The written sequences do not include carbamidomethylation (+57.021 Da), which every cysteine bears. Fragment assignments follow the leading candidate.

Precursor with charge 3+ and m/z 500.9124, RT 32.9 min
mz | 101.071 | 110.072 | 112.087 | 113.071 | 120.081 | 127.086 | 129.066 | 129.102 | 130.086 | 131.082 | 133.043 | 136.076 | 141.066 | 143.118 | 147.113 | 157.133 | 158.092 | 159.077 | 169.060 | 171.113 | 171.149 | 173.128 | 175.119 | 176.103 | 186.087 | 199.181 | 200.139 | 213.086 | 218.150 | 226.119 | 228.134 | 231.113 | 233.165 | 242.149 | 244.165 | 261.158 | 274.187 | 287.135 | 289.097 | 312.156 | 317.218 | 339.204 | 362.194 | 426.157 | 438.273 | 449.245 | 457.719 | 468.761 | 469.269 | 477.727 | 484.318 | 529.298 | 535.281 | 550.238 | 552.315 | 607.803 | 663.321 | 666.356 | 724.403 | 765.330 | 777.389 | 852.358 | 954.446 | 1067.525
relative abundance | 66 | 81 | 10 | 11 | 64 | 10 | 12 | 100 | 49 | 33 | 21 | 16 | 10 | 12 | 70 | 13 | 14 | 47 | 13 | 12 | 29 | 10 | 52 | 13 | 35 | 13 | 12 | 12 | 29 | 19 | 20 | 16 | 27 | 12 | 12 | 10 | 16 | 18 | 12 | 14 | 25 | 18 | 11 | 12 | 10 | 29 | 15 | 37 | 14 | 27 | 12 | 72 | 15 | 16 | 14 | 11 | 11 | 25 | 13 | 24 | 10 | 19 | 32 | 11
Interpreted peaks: 147.113 y_1 | 218.150 y_2 | 317.218 y_3 | 529.298 y_5 | 666.356 y_6 | 954.446 y_8 | 477.727 y_8²⁺ | 1067.525 y_9 | 607.803 y_10²⁺ | 159.077 b_2 | 287.135 b_3 | 129.102 y_1-H2O | 130.086 y_1-NH3 | 200.139 y_2-H2O | 777.389 y_7-NH3 | 663.321 y_11-NH3²⁺ | 141.066 b_2-H2O | 131.082 a_2 | 143.118 VA-CO internal | 158.092 GQ-CO internal | 171.113 VA internal | 186.087 GQ internal | 213.086 PD internal | 233.165 FL-CO internal | 261.158 FL internal | 289.097 CQ internal | 312.156 PDV internal | 426.157 CQH internal | 101.071 Q immonium | 110.072 H immonium | 120.081 F immonium | 133.043 C(cam) immonium
Best candidate: TGQFLCQHPDVAK, very high
Formula: C65H101N19O20S; Calculated monoisotopic mass: 1499.7191 Da; Bond coverage: 9 of 12; Taxon: Homo sapiens; Observed mass: 1499.715 Da; Residues whose order the peaks leave open: T1-G2, C6-Q7, P9-D10

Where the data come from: Taxon: Homo sapiens. Recorded for this sample: material: liver tissue; method: LC-MS/MS, Q Exactive HF. Fragmentation mode: HCD.